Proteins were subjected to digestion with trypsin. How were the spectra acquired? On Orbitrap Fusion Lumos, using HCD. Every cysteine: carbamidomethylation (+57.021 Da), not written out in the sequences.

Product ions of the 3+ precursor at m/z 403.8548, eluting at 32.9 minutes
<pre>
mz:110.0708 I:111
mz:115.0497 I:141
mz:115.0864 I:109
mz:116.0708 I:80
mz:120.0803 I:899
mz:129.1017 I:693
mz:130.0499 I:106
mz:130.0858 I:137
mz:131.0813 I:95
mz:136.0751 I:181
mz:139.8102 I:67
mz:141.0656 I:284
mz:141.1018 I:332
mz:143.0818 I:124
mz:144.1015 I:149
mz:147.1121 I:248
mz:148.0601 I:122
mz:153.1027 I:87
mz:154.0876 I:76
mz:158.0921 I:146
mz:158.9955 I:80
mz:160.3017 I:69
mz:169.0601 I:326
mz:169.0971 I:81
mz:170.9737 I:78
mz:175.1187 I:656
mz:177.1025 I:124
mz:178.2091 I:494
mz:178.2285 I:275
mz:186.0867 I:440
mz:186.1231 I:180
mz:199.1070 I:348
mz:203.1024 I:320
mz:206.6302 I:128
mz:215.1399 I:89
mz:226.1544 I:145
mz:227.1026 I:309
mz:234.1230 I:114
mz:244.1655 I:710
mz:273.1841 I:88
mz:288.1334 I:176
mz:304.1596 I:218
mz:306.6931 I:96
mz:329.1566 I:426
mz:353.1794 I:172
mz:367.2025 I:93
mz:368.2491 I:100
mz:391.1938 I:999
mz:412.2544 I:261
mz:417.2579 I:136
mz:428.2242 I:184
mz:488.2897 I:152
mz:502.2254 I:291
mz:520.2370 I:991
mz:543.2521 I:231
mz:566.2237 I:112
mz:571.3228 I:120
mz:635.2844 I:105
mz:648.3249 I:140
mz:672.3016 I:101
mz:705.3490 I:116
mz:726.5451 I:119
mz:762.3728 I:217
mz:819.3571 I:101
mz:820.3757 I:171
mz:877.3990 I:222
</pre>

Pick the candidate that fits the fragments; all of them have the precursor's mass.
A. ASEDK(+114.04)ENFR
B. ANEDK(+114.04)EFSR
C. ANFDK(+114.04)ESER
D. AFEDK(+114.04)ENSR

Chosen: C (ANFDK(+114.04)ESER).

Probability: 0.99
Fragment assignments: Imm-F (120.0803); a2+ (158.0921); b2-NH3+ (169.0601); y1+ (175.1187); b2+ (186.0867); y2+ (304.1596); y3+ (391.1938); y4-H2O+ (502.2254); y4+ (520.2370); b5-H2O+ (672.3016); y5+ (762.3728); b6+ (819.3571); y6+ (877.3990)